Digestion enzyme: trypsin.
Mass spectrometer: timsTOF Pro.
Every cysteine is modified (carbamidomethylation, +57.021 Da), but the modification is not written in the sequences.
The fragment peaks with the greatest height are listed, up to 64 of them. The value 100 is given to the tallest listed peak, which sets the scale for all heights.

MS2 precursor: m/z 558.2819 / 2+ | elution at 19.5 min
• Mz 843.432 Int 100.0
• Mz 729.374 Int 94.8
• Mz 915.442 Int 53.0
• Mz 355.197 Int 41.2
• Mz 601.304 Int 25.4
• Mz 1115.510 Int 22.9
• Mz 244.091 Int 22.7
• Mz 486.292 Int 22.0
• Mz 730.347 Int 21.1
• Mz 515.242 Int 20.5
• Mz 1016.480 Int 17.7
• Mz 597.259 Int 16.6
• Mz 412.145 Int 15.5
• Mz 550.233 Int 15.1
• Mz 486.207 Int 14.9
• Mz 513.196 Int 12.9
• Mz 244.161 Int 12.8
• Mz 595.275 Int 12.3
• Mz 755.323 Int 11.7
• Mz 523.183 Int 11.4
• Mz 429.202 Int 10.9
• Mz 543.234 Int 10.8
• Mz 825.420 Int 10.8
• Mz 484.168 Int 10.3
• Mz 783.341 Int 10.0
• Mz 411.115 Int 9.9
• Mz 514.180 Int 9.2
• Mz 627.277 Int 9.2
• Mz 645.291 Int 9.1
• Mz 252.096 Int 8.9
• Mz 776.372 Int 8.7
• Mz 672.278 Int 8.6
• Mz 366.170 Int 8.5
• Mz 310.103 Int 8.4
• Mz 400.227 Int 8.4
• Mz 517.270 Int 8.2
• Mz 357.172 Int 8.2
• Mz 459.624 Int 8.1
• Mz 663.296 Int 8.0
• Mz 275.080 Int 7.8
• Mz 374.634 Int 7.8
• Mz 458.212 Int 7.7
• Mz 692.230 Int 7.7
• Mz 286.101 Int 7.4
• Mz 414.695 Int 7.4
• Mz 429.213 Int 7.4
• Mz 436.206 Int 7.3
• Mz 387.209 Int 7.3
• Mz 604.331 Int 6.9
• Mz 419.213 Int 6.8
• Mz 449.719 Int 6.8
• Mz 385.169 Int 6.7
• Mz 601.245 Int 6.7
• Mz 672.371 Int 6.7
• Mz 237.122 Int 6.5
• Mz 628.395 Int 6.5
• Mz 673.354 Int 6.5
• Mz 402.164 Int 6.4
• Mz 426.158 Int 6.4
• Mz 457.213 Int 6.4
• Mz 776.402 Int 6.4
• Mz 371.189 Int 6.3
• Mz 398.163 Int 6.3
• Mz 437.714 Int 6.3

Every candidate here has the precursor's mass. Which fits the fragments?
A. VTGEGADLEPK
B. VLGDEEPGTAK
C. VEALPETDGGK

Best fit: A
Matched b and y ions by option: 6 for A, 1 for B and 1 for C.

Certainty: firm, 99%
Assigned peaks:
729.374 y7
915.442 y9
355.197 y3-H2O
601.304 y5
244.091 internal GEG
486.292 y4
515.242 b6
1016.480 y10
244.161 y2
357.172 internal GADL
449.719 y9-NH3(2+)